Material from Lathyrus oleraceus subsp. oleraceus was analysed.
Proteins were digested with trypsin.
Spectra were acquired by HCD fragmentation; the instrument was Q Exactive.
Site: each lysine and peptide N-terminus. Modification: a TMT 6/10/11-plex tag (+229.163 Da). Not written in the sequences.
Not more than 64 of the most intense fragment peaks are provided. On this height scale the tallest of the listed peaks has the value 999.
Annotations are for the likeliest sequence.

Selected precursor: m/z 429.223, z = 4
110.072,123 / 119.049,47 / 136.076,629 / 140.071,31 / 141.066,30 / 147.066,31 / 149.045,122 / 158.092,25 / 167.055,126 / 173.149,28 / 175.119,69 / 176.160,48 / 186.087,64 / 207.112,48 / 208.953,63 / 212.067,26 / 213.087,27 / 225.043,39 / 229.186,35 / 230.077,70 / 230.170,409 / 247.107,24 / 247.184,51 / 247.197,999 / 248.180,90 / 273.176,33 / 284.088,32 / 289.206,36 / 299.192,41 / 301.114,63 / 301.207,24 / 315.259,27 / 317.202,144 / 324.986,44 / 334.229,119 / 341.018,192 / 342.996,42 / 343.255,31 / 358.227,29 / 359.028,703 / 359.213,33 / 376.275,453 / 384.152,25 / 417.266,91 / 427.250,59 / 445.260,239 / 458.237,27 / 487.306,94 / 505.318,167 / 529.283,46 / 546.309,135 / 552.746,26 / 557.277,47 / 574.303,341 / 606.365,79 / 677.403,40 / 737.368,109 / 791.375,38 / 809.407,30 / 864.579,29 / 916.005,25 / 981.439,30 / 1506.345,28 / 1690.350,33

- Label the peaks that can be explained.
  136.076 [Imm-Y]; 230.170 [cleaved tag]; 289.206 [a1]; 301.114 [internal AND]; 317.202 [b1]; 376.275 [y1]; 417.266 [a2]; 427.250 [b2-H2O]; 445.260 [b2]; 487.306 [y2-H2O]; 505.318 [y2]; 546.309 [a3]; 557.277 [b3-NH3]; 574.303 [b3]; 606.365 [y3]; 677.403 [y4]; 737.368 [b4]; 791.375 [b5-NH3]

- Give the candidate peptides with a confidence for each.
  SQEYANDATEK
Assignment confidence: 99%

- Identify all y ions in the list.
  y1, y2, y3 and y4.

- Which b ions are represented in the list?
  b1, b2, b3 and b4.

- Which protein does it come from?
  Uncharacterized protein (KIW84_040763, A0A9D5AKI1, Pisum sativum), residues 213 to 223.